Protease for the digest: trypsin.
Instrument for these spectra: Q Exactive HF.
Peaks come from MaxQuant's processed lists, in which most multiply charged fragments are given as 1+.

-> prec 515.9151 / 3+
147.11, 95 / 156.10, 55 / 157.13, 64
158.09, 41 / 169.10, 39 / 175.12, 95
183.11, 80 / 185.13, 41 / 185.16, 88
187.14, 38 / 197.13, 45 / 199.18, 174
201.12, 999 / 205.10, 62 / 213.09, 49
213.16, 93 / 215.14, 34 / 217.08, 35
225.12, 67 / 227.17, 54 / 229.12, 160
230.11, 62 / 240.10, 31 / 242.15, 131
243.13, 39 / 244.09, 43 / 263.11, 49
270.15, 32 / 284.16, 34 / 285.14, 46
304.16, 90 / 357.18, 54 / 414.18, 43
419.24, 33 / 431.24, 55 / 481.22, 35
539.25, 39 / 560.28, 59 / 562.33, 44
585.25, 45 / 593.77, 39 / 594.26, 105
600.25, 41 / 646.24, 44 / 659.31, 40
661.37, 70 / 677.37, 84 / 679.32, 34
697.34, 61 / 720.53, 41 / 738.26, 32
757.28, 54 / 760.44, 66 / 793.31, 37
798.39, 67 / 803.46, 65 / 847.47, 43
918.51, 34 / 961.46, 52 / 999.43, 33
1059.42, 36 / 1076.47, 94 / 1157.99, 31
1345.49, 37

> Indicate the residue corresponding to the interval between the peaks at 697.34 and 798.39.
The gap is 101.05, which matches threonine (T), residue mass 101.05.

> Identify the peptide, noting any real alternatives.
DILQDYTHEFHK
Certainty: 0.99
Next best: none

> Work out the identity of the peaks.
{"y1": 147.11, "y3": 431.24, "y4": 560.28, "y5": 697.34, "y6": 798.39, "y7": 961.46, "y7²⁺": 481.22, "y8": 1076.47, "y10²⁺": 659.31, "b2": 229.12, "y5-H2O": 679.32, "y9-H2O²⁺": 593.77, "y9-NH3²⁺": 594.26, "a2": 201.12, "internal-IL-CO": 199.18, "internal-IL": 227.17, "internal-LQ": 242.15, "internal-QD": 244.09, "internal-FH": 285.14, "internal-LQD": 357.18, "internal-HEF": 414.18}

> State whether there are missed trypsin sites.
No.